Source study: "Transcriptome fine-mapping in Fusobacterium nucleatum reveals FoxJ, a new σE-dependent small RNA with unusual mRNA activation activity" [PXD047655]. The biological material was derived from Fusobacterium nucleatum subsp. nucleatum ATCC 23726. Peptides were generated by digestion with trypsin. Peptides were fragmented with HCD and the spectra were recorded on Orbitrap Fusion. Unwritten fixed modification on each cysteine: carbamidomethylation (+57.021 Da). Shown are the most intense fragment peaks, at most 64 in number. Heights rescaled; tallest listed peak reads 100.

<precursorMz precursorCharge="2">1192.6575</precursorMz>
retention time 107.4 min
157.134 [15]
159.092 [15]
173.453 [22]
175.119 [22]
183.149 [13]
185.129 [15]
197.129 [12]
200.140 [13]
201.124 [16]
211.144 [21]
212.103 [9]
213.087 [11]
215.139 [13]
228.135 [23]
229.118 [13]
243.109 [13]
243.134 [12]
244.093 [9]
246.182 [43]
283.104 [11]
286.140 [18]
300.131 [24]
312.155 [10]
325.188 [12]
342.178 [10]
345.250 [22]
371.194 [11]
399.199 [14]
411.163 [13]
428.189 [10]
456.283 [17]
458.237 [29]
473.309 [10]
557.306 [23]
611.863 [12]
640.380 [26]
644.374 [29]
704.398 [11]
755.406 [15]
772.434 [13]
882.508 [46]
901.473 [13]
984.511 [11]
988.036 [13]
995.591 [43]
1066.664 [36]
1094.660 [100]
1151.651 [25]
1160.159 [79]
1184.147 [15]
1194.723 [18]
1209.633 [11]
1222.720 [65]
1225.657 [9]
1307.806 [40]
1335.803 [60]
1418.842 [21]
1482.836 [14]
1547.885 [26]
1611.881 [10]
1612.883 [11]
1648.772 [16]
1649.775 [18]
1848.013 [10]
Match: ALEGLRLELVQLM(ox)EQGNQVVK isolated at M+1
Confidence: fairly confident, 90%
Mods: oxidation on M13 | Formula: C103H179N29O33S | Calculated monoisotopic mass: 2382.2941 Da | Cleavages seen: 14 of 20 | Measured neutral mass: 2383.300 Da (M+1 peak)
Peak annotations:
1094.660  b10
1160.159  prec-CH4SO 2+
1222.720  b11
1335.803  b12
882.508  b8
246.182  y2
995.591  b9
1307.806  a12
1066.664  a10
644.374  y6
1547.885  b14-CH4SO
640.380  b6
300.131  int(QGN)
228.135  int(VQ)
345.250  y3
1418.842  b13-CH4SO
1194.723  a11
456.283  y4-NH3
157.134  a2
755.406  y7-NH3
185.129  b2
399.199  int(GNQV)
1482.836  b13
215.139  int(LE-CO)
772.434  y7
200.140  int(VQ-CO)
243.109  int(NQ)
901.473  y8
611.863  b11 2+
243.134  int(LE)
984.511  y9-CH4SO
1612.883  b14 isotope
371.194  b4
428.189  int(QGNQ)
473.309  y4
342.178  int(NQV)
1611.881  b14
1225.657  y11-CH4SO